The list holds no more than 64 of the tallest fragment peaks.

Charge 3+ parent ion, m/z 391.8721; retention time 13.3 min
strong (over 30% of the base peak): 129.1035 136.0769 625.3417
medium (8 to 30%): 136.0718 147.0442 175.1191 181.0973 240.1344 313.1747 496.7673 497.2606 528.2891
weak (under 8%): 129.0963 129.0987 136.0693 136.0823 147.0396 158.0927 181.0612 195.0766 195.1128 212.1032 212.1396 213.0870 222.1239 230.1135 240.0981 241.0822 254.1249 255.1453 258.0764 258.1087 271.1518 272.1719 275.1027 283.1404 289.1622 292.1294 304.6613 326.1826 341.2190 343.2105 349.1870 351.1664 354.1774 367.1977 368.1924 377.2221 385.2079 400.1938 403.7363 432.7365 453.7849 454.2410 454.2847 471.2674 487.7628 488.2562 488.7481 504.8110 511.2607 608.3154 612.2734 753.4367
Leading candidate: YQQ[+0.9840]KPGQAPR (confidence 0.95)
Modifications: deamidation on Q3
Molecular formula: C51H80N16O16
Monoisotopic mass: 1172.5938 Da
Cleavages seen: 8 of 9
Neutral mass: 1172.594 Da
Stretches of unproven order: Y1-Q2
Fragment assignments: 136.0769 is imm Y | 158.0927 is y_1-NH3+ | 175.1191 is y_1+ | 230.1135 is internal QQ[+0.9840]-CO | 255.1453 is y_2-NH3+ | 258.1087 is internal QQ[+0.9840] | 272.1719 is y_2+ | 275.1027 is b_2-NH3+ | 283.1404 is internal PGQ | 292.1294 is b_2+ | 304.6613 is y_6-NH3++ | 313.1747 is y_6++ | 326.1826 is y_3-NH3+ | 343.2105 is y_3+ | 354.1774 is internal PGQA | 377.2221 is y_7++ | 454.2410 is y_4-NH3+ | 471.2674 is y_4+ | 497.2606 is y_9-NH3++ | 511.2607 is y_5-NH3+ | 528.2891 is y_5+ | 608.3154 is y_6-NH3+ | 625.3417 is y_6+ | 753.4367 is y_7+

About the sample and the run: The biological material was derived from Homo sapiens. The sample: clinical group: histologically normal; time: fetal; material: gut; extract: basic reversed-phase peptide fractionation; method: basic reversed-phase fractionation, LTQ Orbitrap Elite; fraction: 05. Precursors were fragmented using HCD.